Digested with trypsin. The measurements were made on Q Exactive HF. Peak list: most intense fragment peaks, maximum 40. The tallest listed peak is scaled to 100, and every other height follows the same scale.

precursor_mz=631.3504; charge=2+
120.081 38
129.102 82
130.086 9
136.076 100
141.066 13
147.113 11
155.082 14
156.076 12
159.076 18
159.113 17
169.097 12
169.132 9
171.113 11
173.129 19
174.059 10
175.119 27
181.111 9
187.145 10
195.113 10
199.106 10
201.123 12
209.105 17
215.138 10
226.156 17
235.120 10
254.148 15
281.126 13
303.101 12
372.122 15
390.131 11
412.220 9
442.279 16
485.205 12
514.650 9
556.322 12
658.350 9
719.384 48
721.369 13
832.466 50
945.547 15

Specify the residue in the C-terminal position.
Arginine, symbol R.

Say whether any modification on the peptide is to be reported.
No reportable modification.

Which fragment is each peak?
175.119 = y1 +R, 442.279 = y4 +PAV, 556.322 = y5 +N, 719.384 = y6 +Y, 832.466 = y7 +L, 945.547 = y8 +I, 159.076 = b2 +GT, 141.066 = b2-H2O, 412.220 = b5-H2O, 169.097 = int PA, 171.113 = int AV, 187.145 = int TI-CO, 215.138 = int TI, 136.076 = immonium Y

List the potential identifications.
1) GTGTILYNPAVR (very strong, 99%)

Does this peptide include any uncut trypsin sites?
Missed sites: 0.

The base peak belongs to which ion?
m/z 136.076 is labelled immonium Y, which refers to the immonium ion of tyrosine.

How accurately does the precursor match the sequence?
Expected m/z 631.3486; deviation +2.9 ppm.